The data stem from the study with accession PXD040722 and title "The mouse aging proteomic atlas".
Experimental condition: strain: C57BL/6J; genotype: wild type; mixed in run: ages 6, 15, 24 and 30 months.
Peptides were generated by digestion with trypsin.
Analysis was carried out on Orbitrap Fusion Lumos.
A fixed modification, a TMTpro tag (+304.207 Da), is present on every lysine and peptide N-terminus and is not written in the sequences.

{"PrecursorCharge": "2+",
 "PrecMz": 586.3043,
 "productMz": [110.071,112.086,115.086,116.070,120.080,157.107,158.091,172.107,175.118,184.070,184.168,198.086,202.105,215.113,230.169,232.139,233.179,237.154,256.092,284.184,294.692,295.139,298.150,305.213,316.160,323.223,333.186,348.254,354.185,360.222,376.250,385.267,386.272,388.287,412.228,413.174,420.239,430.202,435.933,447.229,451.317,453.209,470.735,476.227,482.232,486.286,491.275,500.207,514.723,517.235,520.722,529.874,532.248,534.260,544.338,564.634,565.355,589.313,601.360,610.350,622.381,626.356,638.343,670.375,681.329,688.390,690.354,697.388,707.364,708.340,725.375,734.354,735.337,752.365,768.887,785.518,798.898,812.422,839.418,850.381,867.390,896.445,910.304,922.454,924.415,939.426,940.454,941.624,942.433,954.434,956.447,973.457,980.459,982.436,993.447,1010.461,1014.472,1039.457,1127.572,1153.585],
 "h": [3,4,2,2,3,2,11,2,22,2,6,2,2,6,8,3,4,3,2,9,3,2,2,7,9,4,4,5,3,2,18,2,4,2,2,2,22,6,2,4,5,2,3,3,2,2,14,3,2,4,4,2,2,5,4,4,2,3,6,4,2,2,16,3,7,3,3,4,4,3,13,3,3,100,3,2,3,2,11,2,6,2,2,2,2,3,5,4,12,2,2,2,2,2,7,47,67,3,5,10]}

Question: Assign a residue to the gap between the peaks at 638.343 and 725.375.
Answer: The spacing comes out at 87.032. That corresponds to serine (S), residue mass 87.032.

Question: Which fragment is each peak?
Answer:
752.365 → y(7)
175.118 → y(1)
420.239 → b(1)
638.343 → b(3)
491.275 → b(2)
725.375 → b(4)
158.091 → y(1)-NH3
839.418 → b(5)
316.160 → y(3)-NH3
681.329 → y(6)
305.213 → tag ion
215.113 → y(2)-NH3
430.202 → y(4)-NH3
534.260 → y(5)
333.186 → y(3)
707.364 → b(4)-H2O
610.350 → a(3)
517.235 → y(5)-NH3
447.229 → y(4)
112.086 → R-NH3 immonium
735.337 → y(7)-NH3
232.139 → y(2)
120.080 → F immonium
734.354 → y(7)-H2O
980.459 → b(7)-NH3
922.454 → b(6)-H2O
157.107 → y(1)-H2O

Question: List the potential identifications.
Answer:
- DAFSNTGR - firm, 99%

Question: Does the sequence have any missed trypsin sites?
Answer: None present.